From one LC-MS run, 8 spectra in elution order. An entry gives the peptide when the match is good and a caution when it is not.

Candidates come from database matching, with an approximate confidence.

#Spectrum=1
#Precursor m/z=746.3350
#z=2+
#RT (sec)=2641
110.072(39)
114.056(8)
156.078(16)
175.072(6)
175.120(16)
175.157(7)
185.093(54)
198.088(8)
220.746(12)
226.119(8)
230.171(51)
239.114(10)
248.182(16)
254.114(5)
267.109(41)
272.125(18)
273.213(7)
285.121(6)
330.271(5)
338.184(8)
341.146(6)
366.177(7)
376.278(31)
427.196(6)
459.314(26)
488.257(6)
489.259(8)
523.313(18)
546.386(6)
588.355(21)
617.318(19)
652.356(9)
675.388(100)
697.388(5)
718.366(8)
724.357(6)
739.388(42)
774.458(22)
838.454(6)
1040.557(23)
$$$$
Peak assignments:
376.278 → y1 +K(+229.16)
523.313 → y2 +M(+15.99)
652.356 → y3 +E
739.388 → y4 +S
838.454 → y5 +V
114.056 → b1 +(+42.01)-A
185.093 → b2 +A
272.125 → b3 +S
459.314 → y2-CH4SO
588.355 → y3-CH4SO
675.388 → y4-CH4SO
774.458 → y5-CH4SO
254.114 → b3-H2O
341.146 → b4-H3PO4
230.171 → tag ion
Likeliest peptide: (+42.01)-AASS(+79.97)SQVSEM(+15.99)K(+229.16)
Confidence: 55%
Alternatives: (+42.01)-AASSS(+79.97)QVSEM(+15.99)K(+229.16) (confidence 40%)

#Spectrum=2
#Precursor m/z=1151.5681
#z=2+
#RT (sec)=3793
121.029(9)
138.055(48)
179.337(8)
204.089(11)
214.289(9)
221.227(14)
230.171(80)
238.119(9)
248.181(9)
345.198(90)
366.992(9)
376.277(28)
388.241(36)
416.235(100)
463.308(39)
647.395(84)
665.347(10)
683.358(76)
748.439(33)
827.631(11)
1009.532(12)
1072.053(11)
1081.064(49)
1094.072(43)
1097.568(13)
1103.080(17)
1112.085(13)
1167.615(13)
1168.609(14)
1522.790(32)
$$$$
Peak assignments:
376.277 → y1 +K(+229.16)
463.308 → y2 +S
647.395 → y4 +PS
748.439 → y5 +T
1009.532 → y8 +SSS
1167.615 → y10 +AS
345.198 → b1 +(+229.16)-D
416.235 → b2 +A
683.358 → b5-H3PO4
388.241 → a2
230.171 → tag ion
1168.609 → y10 M+1
Likeliest peptide: (+229.16)-DAPTS(+79.97)PASVASSSSTPSSK(+229.16)
Confidence: 80%
Alternatives: (+229.16)-DAPT(+79.97)SPASVASSSSTPSSK(+229.16) (confidence 10%); (+229.16)-DAPTSPAS(+79.97)VASSSSTPSSK(+229.16) (confidence 5%)

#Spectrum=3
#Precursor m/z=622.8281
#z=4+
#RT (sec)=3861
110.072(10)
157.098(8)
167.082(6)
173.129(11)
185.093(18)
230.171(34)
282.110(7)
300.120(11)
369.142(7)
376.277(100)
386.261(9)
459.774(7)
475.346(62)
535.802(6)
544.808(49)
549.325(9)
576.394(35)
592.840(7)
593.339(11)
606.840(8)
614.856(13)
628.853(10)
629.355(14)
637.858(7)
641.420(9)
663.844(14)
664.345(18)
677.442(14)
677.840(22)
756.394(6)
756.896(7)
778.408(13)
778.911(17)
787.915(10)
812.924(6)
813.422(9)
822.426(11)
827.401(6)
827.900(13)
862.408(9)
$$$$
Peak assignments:
376.277 → y1 +K(+229.16)
475.346 → y2 +V
576.394 → y3 +T
677.442 → y4 +T
386.261 → b2 +(+229.16)-GV
549.325 → b3 +Y
459.774 → b6++ +VNR
677.840 → b10++
827.401 → b13++ +PSD
544.808 → b8-H3PO4++
593.339 → b9-H3PO4++
628.853 → b10-H3PO4++
778.408 → b13-H3PO4++
862.408 → b14-NH3++
157.098 → int(PS-CO)
167.082 → int(PS-H2O)
185.093 → int(PS)
282.110 → int(PSD-H2O)
300.120 → int(PSD)
230.171 → tag ion
629.355 → b10-H3PO4++ M+1
778.911 → b13-H3PO4++ M+1
Likeliest peptide: (+229.16)-GVYVNRTS(+79.97)PAPSDSATTVK(+229.16)
Confidence: 85%
Alternatives: (+229.16)-GVYVNRT(+79.97)SPAPSDSATTVK(+229.16) (confidence 15%)
Molecular formula: C99[13C]8H177N26[15N]2O37P

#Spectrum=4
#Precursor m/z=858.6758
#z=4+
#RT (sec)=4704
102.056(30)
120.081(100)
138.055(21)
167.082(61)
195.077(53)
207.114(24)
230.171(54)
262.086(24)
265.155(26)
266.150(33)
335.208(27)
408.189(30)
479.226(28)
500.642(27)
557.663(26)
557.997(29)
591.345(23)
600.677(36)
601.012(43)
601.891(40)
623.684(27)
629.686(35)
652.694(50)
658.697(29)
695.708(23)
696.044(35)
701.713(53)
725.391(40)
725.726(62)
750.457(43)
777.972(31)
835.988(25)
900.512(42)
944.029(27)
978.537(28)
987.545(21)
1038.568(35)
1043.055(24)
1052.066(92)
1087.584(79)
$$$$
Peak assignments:
265.155 → y2 +FV
601.891 → b4++
750.457 → b7++ +PAE
500.642 → b7+++
835.988 → b9++ +GN
557.663 → b9+++
900.512 → b10++ +E
600.677 → b10+++
944.029 → b11++ +S
629.686 → b11+++
987.545 → b12++ +S
658.697 → b12+++
1052.066 → b13++ +E
701.713 → b13+++
1087.584 → b14++ +A
725.391 → b14+++
978.537 → b12-H2O++
1043.055 → b13-H2O++
262.086 → int(M(+15.99)N)
102.056 → immonium E
120.081 → immonium F
230.171 → tag ion
557.997 → b9+++ M+1
601.012 → b10+++ M+1
725.726 → b14+++ M+1
Likeliest peptide: (+229.16)-K(+229.16)EK(+229.16)EPAEGNESSEAPS(+79.97)PVNAM(+15.99)NSFV
Confidence: 75%
Alternatives: (+229.16)-K(+229.16)EK(+229.16)EPAEGNESSEAPSPVNAM(+15.99)NS(+79.97)FV (confidence 15%)

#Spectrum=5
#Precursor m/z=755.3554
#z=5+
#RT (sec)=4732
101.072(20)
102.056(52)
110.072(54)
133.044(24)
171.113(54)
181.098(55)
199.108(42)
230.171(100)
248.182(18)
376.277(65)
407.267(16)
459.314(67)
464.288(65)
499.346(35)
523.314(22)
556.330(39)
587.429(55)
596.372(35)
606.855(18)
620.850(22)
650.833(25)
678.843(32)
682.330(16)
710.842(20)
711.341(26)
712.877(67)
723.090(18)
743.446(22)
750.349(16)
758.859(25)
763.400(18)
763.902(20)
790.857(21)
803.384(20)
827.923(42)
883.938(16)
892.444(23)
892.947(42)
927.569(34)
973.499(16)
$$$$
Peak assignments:
376.277 → y1 +K(+229.16)
523.314 → y2 +M(+15.99)
682.330 → y9++
710.842 → y10++ +G
790.857 → y11++ +C(+57.02)
587.429 → b1 +(+229.16)-K(+229.16)
407.267 → b3++ +PE
927.569 → b4 +N
464.288 → b4++
556.330 → b6++ +PS
620.850 → b7++ +E
459.314 → y2-CH4SO
596.372 → y3-CH4SO
743.446 → y4-CH4SO
973.499 → y6-CH4SO
678.843 → y10-CH4SO++
758.859 → y11-CH4SO++
712.877 → b9-H3PO4++
763.400 → b10-H3PO4++
803.384 → b10-H2O++
827.923 → b11-H3PO4++
892.444 → b12-H3PO4++
171.113 → int(PT-CO)
181.098 → int(PT-H2O)
199.108 → int(PT)
101.072 → immonium Q
102.056 → immonium E
110.072 → immonium H
133.044 → immonium C(cam)
230.171 → tag ion
711.341 → y10++ M+1
763.902 → b10-H3PO4++ M+1
892.947 → b12-H3PO4++ M+1
Likeliest peptide: (+229.16)-K(+229.16)PENPSES(+79.97)DTEEPTIC(+57.02)GPTQDDFHM(+15.99)K(+229.16)
Confidence: 85%
Alternatives: (+229.16)-K(+229.16)PENPSESDT(+79.97)EEPTIC(+57.02)GPTQDDFHM(+15.99)K(+229.16) (confidence 10%)
Molecular formula: C148[13C]12H250N36[15N]3O59PS2
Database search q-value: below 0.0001

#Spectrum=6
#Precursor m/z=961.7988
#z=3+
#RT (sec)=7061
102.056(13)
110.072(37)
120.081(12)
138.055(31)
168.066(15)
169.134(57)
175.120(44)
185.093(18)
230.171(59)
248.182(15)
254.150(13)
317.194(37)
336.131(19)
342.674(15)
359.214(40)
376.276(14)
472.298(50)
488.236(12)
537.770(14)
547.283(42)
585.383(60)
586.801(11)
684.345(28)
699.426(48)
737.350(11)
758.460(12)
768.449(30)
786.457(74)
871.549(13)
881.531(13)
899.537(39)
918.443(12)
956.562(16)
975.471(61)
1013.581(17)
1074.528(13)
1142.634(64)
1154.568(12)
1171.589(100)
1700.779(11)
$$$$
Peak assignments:
175.120 → y1 +R
317.194 → y3 +AA
547.283 → y5 +TE
684.345 → y6 +H
342.674 → y6++
918.443 → y8 +SF
975.471 → y9 +G
488.236 → y9++
1074.528 → y10 +V
537.770 → y10++
1171.589 → y11 +P
359.214 → b1 +(+229.16)-E
472.298 → b2 +L
585.383 → b3 +L
699.426 → b4 +N
786.457 → b5 +S
899.537 → b6 +L
956.562 → b7 +G
1013.581 → b8 +G
1142.634 → b9 +E
1154.568 → y11-NH3
768.449 → b5-H2O
881.531 → b6-H2O
758.460 → a5
871.549 → a6
254.150 → int(PVG)
102.056 → immonium E
110.072 → immonium H
120.081 → immonium F
230.171 → tag ion
Likeliest peptide: (+229.16)-ELLNSLGGESSGGTT(+79.97)PVGSFHTEAAR
Confidence: 55%
Alternatives: (+229.16)-ELLNSLGGESS(+79.97)GGTTPVGSFHTEAAR (confidence 20%); (+229.16)-ELLNSLGGESSGGT(+79.97)TPVGSFHTEAAR (confidence 15%); (+229.16)-ELLNSLGGES(+79.97)SGGTTPVGSFHTEAAR (confidence 10%)

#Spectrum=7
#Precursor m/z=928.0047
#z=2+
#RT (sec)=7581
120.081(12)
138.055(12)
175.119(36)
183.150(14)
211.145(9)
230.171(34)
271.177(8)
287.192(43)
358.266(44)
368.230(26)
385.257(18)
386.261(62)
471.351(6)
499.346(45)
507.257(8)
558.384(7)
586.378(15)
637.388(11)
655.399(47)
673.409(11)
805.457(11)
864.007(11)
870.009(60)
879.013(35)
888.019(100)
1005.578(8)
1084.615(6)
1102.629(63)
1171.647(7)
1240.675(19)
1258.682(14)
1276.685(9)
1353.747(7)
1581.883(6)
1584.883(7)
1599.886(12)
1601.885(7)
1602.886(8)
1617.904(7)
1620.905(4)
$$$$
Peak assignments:
175.119 → y1 +R
385.257 → y3 +PI
805.457 → y7
1005.578 → y9 +SL
1102.629 → y10 +P
287.192 → b1 +(+229.16)-G
386.261 → b2 +V
499.346 → b3 +L
586.378 → b4 +S
271.177 → y2-NH3
368.230 → y3-NH3
1084.615 → y10-H2O
1171.647 → y11-H3PO4
1258.682 → y12-H3PO4
655.399 → b5-H3PO4
358.266 → a2
471.351 → a3
558.384 → a4
879.013 → precursor-H3PO4++
183.150 → int(PI-CO)
211.145 → int(PI)
120.081 → immonium F
230.171 → tag ion
Likeliest peptide: (+229.16)-GVLSS(+79.97)PSLAFTTPIR
Confidence: 98%
Molecular formula: C78[13C]4H137N19[15N]O26P

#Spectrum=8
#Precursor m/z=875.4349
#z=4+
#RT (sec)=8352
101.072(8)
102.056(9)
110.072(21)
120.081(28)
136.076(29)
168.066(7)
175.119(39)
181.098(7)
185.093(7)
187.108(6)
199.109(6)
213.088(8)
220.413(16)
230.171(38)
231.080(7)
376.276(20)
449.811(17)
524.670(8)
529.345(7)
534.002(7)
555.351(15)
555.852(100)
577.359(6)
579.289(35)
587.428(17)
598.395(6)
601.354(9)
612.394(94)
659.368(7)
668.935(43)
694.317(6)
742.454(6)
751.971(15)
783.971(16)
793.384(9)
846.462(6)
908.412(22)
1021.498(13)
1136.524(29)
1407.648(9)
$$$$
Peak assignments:
175.119 → y1 +R
181.098 → y3++ +AD
579.289 → y5 +FA
694.317 → y6 +D
793.384 → y7 +V
908.412 → y8 +D
1021.498 → y9 +L
1136.524 → y10 +D
1407.648 → y13 +GDV
587.428 → b1 +(+229.16)-K(+229.16)
449.811 → b4++ +PIT
555.852 → b6++ +PD
612.394 → b7++ +L
668.935 → b8++ +L
742.454 → b9++ +M(+15.99)
783.971 → b10-H3PO4++
185.093 → int(PS)
199.109 → int(TP)
213.088 → int(PD)
101.072 → immonium Q
120.081 → immonium F
230.171 → tag ion
Likeliest peptide: (+229.16)-K(+229.16)PITPDLLM(+15.99)T(+79.97)PSDQGDVDLDVDFAADR
Confidence: 90%
Alternatives: (+229.16)-K(+229.16)PITPDLLM(+15.99)TPS(+79.97)DQGDVDLDVDFAADR (confidence 5%)
Molecular formula: C143[13C]8H243N34[15N]2O54PS
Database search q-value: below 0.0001

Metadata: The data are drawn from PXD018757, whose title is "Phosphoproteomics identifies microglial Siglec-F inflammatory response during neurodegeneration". This one is from Mus musculus. Recorded for this sample: method: TMT labelled, phosphopeptide enrichment, LC-MS/MS. Peptides were generated by digestion with trypsin. Spectra were acquired by HCD fragmentation.